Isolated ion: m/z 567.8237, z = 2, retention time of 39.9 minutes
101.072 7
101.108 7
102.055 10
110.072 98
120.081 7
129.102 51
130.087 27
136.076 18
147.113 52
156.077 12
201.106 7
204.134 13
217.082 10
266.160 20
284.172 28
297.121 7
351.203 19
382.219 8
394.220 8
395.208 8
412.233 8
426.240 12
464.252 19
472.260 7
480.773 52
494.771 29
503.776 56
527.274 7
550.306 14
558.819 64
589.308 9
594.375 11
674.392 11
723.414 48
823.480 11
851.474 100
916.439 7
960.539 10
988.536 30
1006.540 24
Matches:
1. PQRVLEQHK (confidence 0.99)
Formula: C49H83N17O14 | Share of listed intensity explained: 68% | Cleavages seen: 5 of 8 | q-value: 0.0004 | Cleavage: one end was not made by the enzyme | Order not shown by the fragments: P1-R3, V4-L5
Labelled peaks:
147.113	y1
284.172	y2
412.233	y3
382.219	b3
594.375	b5
723.414	b6
851.474	b7
426.240	b7^2
988.536	b8
494.771	b8^2
129.102	y1-18
130.087	y1-17
266.160	y2-18
394.220	y3-18
395.208	y3-17
823.480	a7
960.539	a8
558.819	prec-18^2
101.072	imm Q
101.108	imm K
102.055	imm E
110.072	imm H

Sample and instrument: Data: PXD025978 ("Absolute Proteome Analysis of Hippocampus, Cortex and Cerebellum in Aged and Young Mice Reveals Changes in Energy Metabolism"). Organism: Mus musculus. The sample: strain: C57BL/10J; extract: SDS lysate, MED FASP LysC and trypsin digest. Protease used: trypsin. Mass spectrometer: Q Exactive HF. Fragmentation method: HCD.